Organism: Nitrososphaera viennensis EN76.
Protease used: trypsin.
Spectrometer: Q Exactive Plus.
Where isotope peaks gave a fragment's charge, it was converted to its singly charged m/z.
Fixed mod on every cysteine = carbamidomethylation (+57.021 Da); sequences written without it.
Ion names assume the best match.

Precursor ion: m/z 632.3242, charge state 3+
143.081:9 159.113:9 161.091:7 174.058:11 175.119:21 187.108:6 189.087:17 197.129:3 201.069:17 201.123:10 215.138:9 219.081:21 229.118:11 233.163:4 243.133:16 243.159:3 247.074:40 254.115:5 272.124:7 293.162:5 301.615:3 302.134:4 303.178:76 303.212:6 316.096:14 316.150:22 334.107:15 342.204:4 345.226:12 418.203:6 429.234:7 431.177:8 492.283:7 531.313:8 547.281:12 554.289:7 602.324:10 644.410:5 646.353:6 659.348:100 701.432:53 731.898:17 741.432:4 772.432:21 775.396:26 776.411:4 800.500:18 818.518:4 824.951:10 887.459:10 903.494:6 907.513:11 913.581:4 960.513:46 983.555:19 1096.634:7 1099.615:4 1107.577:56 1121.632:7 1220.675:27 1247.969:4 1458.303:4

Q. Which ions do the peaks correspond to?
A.
  175.12 y1
  219.08 a2
  247.07 b2
  302.13 int(DSV)
  316.10 b3-H2O
  316.15 int(SVE)
  334.11 b3
  342.20 int(VEI)
  345.23 y3
  429.23 int(SVEI)
  431.18 int(DSVE)
  547.28 y5
  554.29 y10++
  602.32 y11-NH3++
  646.35 y6
  731.90 y13++
  772.43 y14-H2O++
  775.40 y7
  824.95 y15++
  903.49 y8
  960.51 y9
  1107.58 y10
  1220.68 y11

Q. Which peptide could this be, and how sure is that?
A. MDSVEIIFGKEVSDAVR
P(correct): 0.99